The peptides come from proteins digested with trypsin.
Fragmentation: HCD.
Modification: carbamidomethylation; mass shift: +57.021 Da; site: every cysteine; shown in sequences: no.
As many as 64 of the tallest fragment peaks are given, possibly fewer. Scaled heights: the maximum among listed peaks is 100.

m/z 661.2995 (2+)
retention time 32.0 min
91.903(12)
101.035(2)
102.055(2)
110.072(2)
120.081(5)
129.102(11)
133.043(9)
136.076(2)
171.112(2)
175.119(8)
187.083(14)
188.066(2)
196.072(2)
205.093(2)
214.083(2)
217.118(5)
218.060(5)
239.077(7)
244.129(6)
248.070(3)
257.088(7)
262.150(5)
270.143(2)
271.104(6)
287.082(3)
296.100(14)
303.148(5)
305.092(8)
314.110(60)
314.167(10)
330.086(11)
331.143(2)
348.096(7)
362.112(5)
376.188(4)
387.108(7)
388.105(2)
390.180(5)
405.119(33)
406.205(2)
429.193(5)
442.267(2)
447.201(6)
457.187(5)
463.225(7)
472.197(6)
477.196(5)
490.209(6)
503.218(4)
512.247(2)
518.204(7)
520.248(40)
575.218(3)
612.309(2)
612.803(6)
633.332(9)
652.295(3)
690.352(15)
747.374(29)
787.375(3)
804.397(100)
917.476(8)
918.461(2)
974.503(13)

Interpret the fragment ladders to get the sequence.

From precursor m/z 661.2995 and charge 2+, the neutral mass comes to 1320.584 Da.

We read the y series from the C-terminus, starting from water plus a proton (19.018):
y1 175.119: +156.101 = R
y2 262.150: +87.031 = S
y4 406.205: +144.055 = a gap, perhaps G + S
y5 463.225: +57.020 = G
y6 520.248: +57.023 = G
y7 633.332: +113.084 = L/I
y8 690.352: +57.020 = G
y9 747.374: +57.022 = G
y10 804.397: +57.023 = G
y11 917.476: +113.079 = L/I
y12 974.503: +57.027 = G
Step from the last y ion to MH+: 347.09 = a stretch that the mass alone does not identify

b-ion ladder, read starting at the N-terminus, from a single proton (1.007):
b1 101.035: +100.028 = G with the terminal +43.01
b2 188.066: +87.031 = S
b3 348.096: +160.030 = C(+57.02)
b4 405.119: +57.023 = G
b5 518.204: +113.085 = L/I
b6 575.218: +57.014 = G

That gives (carb)-GSCGLGGGLGG[gap 144.055]SR; these steps do not settle the rest. Mass does not tell L from I, so L stands for either.

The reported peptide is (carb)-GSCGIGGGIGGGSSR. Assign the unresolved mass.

- GS: calculated 144.053, observed 144.055
Whole peptide: calculated 1320.584 Da, measured 1320.584.

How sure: near certain, 99%
Fragment matches: 101.035 -> b1, 133.043 -> imm C(cam), 171.112 -> internal-GI, 175.119 -> y1, 188.066 -> b2, 218.060 -> internal-CG, 248.070 -> internal-SC, 262.150 -> y2, 287.082 -> internal-SCG-H2O, 305.092 -> internal-SCG, 330.086 -> b3-H2O, 331.143 -> internal-CGI, 348.096 -> b3, 387.108 -> b4-H2O, 405.119 -> b4, 406.205 -> y4, 463.225 -> y5, 490.209 -> a5, 503.218 -> y6-NH3, 518.204 -> b5, 520.248 -> y6, 575.218 -> b6, 633.332 -> y7, 652.295 -> p-H2O 2+, 690.352 -> y8, 747.374 -> y9, 787.375 -> y10-NH3, 804.397 -> y10, 917.476 -> y11, 974.503 -> y12